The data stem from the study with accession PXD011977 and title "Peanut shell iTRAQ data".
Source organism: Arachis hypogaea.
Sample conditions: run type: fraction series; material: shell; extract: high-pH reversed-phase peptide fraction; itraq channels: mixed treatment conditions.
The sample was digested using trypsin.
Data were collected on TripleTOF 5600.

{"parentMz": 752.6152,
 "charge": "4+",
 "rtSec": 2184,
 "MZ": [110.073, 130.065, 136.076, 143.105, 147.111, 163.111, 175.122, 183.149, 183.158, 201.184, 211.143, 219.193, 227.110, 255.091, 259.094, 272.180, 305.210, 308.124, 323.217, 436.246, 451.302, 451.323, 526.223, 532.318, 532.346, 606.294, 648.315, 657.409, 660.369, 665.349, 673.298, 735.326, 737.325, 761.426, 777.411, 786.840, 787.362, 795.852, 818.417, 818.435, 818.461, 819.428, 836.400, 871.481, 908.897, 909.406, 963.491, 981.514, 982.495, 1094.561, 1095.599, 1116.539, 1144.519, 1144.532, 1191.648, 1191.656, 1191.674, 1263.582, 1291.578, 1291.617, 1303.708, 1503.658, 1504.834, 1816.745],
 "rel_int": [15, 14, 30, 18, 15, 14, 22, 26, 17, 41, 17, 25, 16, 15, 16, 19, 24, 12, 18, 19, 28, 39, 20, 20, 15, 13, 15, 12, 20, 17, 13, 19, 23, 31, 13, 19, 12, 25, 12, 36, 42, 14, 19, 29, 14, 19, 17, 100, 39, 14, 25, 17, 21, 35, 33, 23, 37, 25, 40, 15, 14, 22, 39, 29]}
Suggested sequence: [iTRAQ8plex]-NDNSHGTNFPDSPEPIYGTQFLPR [0.90]
Modifications: an iTRAQ 8-plex tag on the N-terminus
Calculated mass: 3006.4415 Da
Precursor mass error: -3.2 ppm
Intensity explained: 38%
Protein match: Sulfite reductase [ferredoxin], chloroplastic (Ahy_B03g067018, A0A445A5G2)
Organism: Arachis hypogaea
Residues the ladder does not order: N1-N3, S4-N8, P10-D11, P13-E14, P15-I16, F21-P23
Matched peaks: immonium H = 110.073, immonium Y = 136.076, y1 = 175.122, intact tag = 305.210, y4 = 532.318, b3 = 648.315, y5 = 660.369, y6 = 761.426, b12-18^2+ = 786.840, y21^3+ = 787.362, b12^2+ = 795.852, y7 = 818.461, b14^2+ = 908.897, b14^2+ M+1 = 909.406, y8-18 = 963.491, y8 = 981.514, b8 = 1144.532, y10 = 1191.648, b9 = 1291.578, b11 = 1503.658